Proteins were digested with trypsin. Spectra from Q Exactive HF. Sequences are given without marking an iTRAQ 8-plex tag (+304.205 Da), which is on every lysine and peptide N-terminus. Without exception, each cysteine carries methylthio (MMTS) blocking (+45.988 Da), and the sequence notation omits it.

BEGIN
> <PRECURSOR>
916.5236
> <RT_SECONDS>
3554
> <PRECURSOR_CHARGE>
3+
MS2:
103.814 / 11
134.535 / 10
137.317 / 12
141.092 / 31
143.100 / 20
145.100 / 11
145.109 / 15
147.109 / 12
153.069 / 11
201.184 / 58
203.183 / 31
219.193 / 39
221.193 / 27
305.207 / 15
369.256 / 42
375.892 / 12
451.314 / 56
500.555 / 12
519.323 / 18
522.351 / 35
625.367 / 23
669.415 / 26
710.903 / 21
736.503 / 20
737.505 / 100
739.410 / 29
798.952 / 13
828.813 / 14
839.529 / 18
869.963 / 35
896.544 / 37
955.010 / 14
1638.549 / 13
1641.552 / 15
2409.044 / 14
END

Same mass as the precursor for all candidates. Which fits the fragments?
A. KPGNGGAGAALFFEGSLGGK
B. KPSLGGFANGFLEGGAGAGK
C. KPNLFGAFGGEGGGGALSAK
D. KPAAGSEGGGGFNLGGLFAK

Candidate D: KPAAGSEGGGGFNLGGLFAK.

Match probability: 99%
Assignments:
- 451.314: y1
- 522.351: y2
- 669.415: y3
- 839.529: y5
- 896.544: y6
- 737.505: b1
- 369.256: b1^2
- 625.367: b7^2
- 710.903: b10^2
- 739.410: b11^2
- 869.963: b13^2
- 955.010: b15^2